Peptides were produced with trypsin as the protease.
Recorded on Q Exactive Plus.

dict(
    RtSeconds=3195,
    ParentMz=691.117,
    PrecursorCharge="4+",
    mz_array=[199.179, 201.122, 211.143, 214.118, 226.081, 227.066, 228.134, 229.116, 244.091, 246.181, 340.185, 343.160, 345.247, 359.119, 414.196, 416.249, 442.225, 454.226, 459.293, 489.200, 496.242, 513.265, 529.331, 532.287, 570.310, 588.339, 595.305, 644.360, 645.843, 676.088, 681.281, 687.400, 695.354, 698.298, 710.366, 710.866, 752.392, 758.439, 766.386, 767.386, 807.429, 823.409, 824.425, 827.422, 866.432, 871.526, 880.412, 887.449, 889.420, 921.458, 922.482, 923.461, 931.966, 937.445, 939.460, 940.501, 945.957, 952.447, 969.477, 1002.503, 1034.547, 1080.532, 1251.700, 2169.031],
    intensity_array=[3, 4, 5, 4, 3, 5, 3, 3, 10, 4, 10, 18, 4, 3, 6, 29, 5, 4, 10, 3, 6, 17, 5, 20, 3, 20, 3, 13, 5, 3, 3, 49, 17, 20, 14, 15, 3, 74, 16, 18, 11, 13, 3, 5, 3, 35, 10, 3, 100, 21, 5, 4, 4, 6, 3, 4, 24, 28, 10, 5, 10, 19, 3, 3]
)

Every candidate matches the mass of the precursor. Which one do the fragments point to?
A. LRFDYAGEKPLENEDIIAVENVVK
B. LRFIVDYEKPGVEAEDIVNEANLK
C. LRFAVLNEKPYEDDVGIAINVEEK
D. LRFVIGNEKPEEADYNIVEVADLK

The answer is A. In terms of matched b and y ions, the counts are 19 for A, 0 for B, 0 for C and 0 for D.

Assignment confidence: very strong
Fragment matches: internal-DI-28 201.122 | internal-PL 211.143 | internal-NV 214.118 | internal-EN-18 226.081 | internal-DI 229.116 | internal-EN 244.091 | y2 246.181 | internal-PLE 340.185 | internal-VEN 343.160 | y3 345.247 | internal-NED 359.119 | internal-AVEN 414.196 | internal-PLEN 454.226 | y4 459.293 | b4 532.287 | y5 588.339 | b11^2 645.843 | y6 687.400 | b5 695.354 | internal-PLENED 698.298 | b12^2 710.366 | b12^2+i 710.866 | y7 758.439 | b6 766.386 | b13^2 767.386 | b7 823.409 | y8 871.526 | b15-18^2 880.412 | b15^2 889.420 | b16-17^2 937.445 | b16^2 945.957 | b8 952.447 | b17^2 1002.503 | b9 1080.532
Likely interfering peptide: GIDVQQVSLVINYDLPATK [z=3] - y4 416.249 | b5 513.265 | y5 529.331 | y6 644.360 | y7 807.429 | b8 827.422 | b9 940.501 | y9 1034.547